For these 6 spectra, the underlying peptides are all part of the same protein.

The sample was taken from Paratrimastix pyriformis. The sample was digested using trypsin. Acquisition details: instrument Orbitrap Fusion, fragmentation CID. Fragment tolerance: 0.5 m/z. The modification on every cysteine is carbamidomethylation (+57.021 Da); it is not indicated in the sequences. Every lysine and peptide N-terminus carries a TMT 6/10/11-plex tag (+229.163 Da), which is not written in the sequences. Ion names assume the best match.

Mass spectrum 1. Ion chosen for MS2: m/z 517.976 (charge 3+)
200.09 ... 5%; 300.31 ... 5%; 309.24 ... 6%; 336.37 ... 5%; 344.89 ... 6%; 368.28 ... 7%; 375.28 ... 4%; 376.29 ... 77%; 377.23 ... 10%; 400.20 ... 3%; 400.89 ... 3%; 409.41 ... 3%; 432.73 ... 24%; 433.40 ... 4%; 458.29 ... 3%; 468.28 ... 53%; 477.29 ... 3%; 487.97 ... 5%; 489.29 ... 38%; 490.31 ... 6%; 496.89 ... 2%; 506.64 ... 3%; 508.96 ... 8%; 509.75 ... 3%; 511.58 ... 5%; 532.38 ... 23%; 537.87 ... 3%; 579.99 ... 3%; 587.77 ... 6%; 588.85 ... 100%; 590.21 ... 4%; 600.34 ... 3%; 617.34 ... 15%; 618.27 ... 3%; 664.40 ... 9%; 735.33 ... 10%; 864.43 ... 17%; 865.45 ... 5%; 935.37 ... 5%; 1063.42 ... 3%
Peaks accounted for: y1 +K (376.29) | y2 +L (489.29) | y3 +Q (617.34) | y3++ (309.24) | y5++ +EA (409.41) | b4 (664.40) | b5 +A (735.33) | b5++ (368.28) | b6 +E (864.43) | b6++ (432.73) | b7 +A (935.37) | b7++ (468.28) | b8 +Q (1063.42) | b8++ (532.38) | b9++ +L (588.85) | y3-NH3 (600.34) | y5-H2O++ (400.20) | y1 M+1 (377.23) | y2 M+1 (490.31) | y3 M+1 (618.27) | b6 M+1 (865.45)
Rank 1: TGYLAEAQLK
P(correct): 0.99

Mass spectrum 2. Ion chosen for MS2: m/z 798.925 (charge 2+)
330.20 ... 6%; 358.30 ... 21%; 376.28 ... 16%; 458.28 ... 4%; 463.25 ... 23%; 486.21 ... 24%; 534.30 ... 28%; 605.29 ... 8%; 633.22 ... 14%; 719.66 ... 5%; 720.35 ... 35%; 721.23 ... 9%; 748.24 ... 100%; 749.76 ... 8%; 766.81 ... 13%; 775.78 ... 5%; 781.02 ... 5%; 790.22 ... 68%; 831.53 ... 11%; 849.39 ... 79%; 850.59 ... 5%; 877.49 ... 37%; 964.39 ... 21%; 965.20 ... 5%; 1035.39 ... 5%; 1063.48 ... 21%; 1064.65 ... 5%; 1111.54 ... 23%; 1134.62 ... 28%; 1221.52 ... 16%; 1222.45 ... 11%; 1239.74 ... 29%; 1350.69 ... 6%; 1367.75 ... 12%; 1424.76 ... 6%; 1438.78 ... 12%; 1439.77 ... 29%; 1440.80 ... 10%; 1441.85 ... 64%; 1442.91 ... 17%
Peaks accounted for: y1 +K (376.28) | y2 +S (463.25) | y3 +A (534.30) | y4 +W (720.35) | y5 +E (849.39) | y6 +D (964.39) | y7 +F (1111.54) | y8 +Q (1239.74) | b2 +QQ (486.21) | b3 +F (633.22) | b4 +D (748.24) | b5 +E (877.49) | b6 +W (1063.48) | b7 +A (1134.62) | b8 +S (1221.52) | a1 (330.20) | a2 (458.28) | a3 (605.29) | a6 (1035.39) | b1 or y1-H2O (358.30) | precursor-H2O++ (790.22) | y4 M+1 (721.23) | y6 M+1 (965.20) | b6 M+1 (1064.65) | b8 M+1 (1222.45)
Rank 1: QQFDEWASK
P(correct): 0.99

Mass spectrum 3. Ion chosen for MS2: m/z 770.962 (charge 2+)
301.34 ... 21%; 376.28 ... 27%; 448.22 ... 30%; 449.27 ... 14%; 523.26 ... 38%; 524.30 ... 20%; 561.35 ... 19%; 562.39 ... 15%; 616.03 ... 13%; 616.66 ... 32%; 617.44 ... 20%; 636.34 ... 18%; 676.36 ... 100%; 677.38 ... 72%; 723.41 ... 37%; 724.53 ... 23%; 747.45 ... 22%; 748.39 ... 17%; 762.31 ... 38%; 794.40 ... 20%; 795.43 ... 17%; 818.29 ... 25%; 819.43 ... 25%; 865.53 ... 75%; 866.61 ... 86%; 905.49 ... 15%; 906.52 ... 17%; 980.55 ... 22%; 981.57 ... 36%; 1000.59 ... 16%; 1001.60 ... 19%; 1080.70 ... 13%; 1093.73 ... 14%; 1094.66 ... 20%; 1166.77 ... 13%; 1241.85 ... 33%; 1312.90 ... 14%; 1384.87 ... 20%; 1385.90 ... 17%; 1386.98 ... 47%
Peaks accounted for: y1 +K (376.28) | y2 +F (523.26) | y3 +I (636.34) | y4 +S (723.41) | y5 +A (794.40) | y6 +A (865.53) | y7 +D (980.55) | y8 +L (1093.73) | b1 +A (301.34) | b2 +F (448.22) | b3 +L (561.35) | b4 +D (676.36) | b5 +A (747.45) | b6 +A (818.29) | b7 +S (905.49) | b8-H2O (1000.59) | precursor-H2O++ (762.31)
Rank 1: AFLDAASIFK
P(correct): 0.99

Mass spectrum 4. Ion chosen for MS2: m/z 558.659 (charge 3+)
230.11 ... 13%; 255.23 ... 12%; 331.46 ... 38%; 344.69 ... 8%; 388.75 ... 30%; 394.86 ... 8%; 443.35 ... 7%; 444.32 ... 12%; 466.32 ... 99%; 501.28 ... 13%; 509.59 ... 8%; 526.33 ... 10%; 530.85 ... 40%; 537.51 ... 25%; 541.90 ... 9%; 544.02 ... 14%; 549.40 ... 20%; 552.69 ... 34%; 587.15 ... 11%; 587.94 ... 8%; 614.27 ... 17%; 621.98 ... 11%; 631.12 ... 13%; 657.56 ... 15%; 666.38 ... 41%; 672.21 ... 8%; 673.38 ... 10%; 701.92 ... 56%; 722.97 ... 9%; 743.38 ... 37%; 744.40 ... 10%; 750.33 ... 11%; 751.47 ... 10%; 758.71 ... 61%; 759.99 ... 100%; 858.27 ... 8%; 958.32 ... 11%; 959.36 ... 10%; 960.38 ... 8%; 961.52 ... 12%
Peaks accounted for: y5 (501.28) | y6 +I (614.27) | y7 +E (743.38) | y8 +D (858.27) | b2++ +KT (344.69) | b4++ +QD (466.32) | b5++ +E (530.85) | b7++ +IS (631.12) | b8++ +A (666.38) | b9++ +A (701.92) | b10++ +P (750.33) | b7-H2O++ (621.98) | b8-H2O++ (657.56) | b6++ or b1 (587.15) | precursor-H2O+++ (552.69) | y7 M+1 (744.40)
Rank 1: KTQDEISAAPR
P(correct): 0.99

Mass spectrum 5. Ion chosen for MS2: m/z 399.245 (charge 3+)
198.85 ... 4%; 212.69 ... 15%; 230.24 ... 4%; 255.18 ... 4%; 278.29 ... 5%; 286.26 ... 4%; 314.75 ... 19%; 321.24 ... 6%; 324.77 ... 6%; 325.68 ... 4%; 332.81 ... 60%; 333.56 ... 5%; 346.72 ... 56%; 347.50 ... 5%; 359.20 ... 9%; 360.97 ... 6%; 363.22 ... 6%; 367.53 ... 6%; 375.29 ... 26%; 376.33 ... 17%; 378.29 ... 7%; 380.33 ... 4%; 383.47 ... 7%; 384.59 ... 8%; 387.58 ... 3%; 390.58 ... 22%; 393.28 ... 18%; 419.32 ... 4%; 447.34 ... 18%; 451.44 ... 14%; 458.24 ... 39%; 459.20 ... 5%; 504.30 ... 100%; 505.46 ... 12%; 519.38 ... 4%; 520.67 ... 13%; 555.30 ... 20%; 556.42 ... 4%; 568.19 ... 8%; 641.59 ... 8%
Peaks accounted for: y2 +AK (447.34) | y3 +G (504.30) | y4++ +H (321.24) | y6++ +VP (419.32) | b1 +E (359.20) | b2 +V (458.24) | b3 +P (555.30) | b4++ +H (346.72) | b5++ +G (375.29) | precursor-H2O+++ (393.28) | b2 M+1 (459.20) | y3 M+1 (505.46) | b3 M+1 (556.42)
Rank 1: EVPHGAK
P(correct): 0.99

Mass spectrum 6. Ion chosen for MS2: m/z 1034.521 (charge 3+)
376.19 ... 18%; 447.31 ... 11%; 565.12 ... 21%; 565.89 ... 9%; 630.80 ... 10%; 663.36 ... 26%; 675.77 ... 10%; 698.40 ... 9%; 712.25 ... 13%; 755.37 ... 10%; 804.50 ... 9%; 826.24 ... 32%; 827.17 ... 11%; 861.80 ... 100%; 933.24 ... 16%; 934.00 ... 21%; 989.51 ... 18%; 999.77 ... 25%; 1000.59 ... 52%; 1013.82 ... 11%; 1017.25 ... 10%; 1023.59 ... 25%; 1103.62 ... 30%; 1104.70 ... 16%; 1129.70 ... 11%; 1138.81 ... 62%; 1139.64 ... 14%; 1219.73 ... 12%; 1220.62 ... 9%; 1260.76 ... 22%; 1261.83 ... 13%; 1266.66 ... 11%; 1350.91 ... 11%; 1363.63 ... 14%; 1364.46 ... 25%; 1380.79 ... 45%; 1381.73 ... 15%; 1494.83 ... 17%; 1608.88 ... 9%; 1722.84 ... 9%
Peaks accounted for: y1 +K (376.19) | y2 +A (447.31) | y4 +TD (663.36) | y5 +Y (826.24) | y6 +Y (989.51) | y7 +N (1103.62) | y8 +Y (1266.66) | y9 +N (1380.79) | y11++ +NI (804.50) | b4 (698.40) | b5 +G (755.37) | b8 +PNY (1129.70) | b9 +M (1260.76) | b11 +YA (1494.83) | b12 +N (1608.88) | b13++ +I (861.80) | b17++ (1138.81) | b21++ or y9-NH3 (1363.63) | y5 M+1 (827.17) | y7 M+1 (1104.70) | b9 M+1 (1261.83) | y9 M+1 (1381.73)
Rank 1: LQNLGPNYMYANINYNYYTDAK
P(correct): 0.99

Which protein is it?
Dynein heavy chain 17 (PAPYR_7802, A0ABQ8UEL3).